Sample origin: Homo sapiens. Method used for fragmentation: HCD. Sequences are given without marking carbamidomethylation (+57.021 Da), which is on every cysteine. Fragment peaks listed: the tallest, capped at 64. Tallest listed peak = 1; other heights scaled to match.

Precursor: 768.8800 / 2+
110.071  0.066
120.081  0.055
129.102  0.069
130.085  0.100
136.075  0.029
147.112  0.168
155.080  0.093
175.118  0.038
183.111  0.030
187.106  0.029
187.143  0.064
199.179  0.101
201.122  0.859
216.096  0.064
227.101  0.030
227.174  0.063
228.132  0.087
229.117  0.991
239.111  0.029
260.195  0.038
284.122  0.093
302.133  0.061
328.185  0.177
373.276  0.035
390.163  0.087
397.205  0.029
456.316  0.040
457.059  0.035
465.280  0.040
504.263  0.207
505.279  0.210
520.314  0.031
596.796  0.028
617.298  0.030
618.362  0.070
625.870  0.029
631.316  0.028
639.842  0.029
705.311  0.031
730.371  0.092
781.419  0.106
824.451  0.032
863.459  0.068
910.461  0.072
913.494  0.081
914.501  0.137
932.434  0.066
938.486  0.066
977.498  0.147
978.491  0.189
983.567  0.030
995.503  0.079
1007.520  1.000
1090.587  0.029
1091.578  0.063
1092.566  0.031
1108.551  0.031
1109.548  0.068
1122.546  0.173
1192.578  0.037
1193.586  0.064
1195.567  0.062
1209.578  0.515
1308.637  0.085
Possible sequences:
* DLVSDPEYINLMK, 0.99
Mods: none
Matched intensity: 70%
Source protein: Ubiquitin carboxyl-terminal hydrolase MINDY-3 (MINDY3, Q9H8M7)
Residues: 336-348
Protein's organism: Homo sapiens
Neutral mass: 1535.745 Da
Annotated peaks: 1007.520 [y_8], 229.117 [b_2], 201.122 [a_2], 1209.578 [y_10], 505.279 [y_4], 504.263 [y_8(2+)], 328.185 [b_3], 1122.546 [y_9], 147.112 [y_1], 781.419 [y_6], 130.085 [y_1-NH3], 284.122 [int VSD-H2O], 730.371 [int PEYINL], 228.132 [int IN], 390.163 [int PEY], 1308.637 [y_11], 910.461 [y_7], 618.362 [y_5], 129.102 [y_1-H2O], 302.133 [int VSD], 227.101 [int PE], 397.205 [b_4-H2O], 136.075 [imm. Y], 187.106 [int VS]